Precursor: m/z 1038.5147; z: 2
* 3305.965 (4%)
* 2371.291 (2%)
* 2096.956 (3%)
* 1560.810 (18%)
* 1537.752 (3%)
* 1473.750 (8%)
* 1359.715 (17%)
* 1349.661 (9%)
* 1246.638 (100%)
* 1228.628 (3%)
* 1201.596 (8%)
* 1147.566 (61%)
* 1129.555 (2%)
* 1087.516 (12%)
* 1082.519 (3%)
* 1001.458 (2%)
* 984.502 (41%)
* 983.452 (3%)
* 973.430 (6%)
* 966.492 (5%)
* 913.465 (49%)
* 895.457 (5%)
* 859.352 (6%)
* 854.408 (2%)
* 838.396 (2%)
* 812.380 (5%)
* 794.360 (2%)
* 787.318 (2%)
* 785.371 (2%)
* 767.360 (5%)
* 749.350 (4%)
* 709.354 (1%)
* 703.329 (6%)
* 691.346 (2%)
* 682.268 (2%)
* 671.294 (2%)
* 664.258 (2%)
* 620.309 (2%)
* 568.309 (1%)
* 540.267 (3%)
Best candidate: EDSLASNIVYAPLYTYEK, confident, 99%
Molecular formula: C95H142N20O32 | Monoisotopic mass: 2075.0099 Da | Mass error: +2.4 ppm | Bonds covered: 8 of 17 | Protein: ABC-type transport system, oligopeptide-family solute-binding protein (appA, Q183A6) | Location: 59-76 | Precursor neutral mass: 2075.015 Da
Interpreted peaks:
* 3305.965 (4%) unassigned
* 2371.291 (2%) unassigned
* 2096.956 (3%) unassigned
* 1560.810 (18%) unassigned
* 1537.752 (3%) unassigned
* 1473.750 (8%) y12
* 1359.715 (17%) y11
* 1349.661 (9%) unassigned
* 1246.638 (100%) y10
* 1228.628 (3%) y10-H2O
* 1201.596 (8%) unassigned
* 1147.566 (61%) y9
* 1129.555 (2%) y9-H2O
* 1087.516 (12%) unassigned
* 1082.519 (3%) unassigned
* 1001.458 (2%) unassigned
* 984.502 (41%) y8
* 983.452 (3%) unassigned
* 973.430 (6%) unassigned
* 966.492 (5%) y8-H2O
* 913.465 (49%) y7
* 895.457 (5%) y7-H2O
* 859.352 (6%) unassigned
* 854.408 (2%) unassigned
* 838.396 (2%) unassigned
* 812.380 (5%) b8-H2O
* 794.360 (2%) unassigned
* 787.318 (2%) unassigned
* 785.371 (2%) unassigned
* 767.360 (5%) int. PLYTYE
* 749.350 (4%) unassigned
* 709.354 (1%) unassigned
* 703.329 (6%) y5
* 691.346 (2%) unassigned
* 682.268 (2%) unassigned
* 671.294 (2%) unassigned
* 664.258 (2%) unassigned
* 620.309 (2%) unassigned
* 568.309 (1%) unassigned
* 540.267 (3%) y4

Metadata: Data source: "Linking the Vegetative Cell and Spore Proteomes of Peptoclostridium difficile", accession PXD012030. Sample: Clostridioides difficile 630. The sample: strain: 630; method: 15N metabolic labelling; ZIC-HILIC fractionation; nanoLC FT-ICR MS/MS. enzyme=trypsin.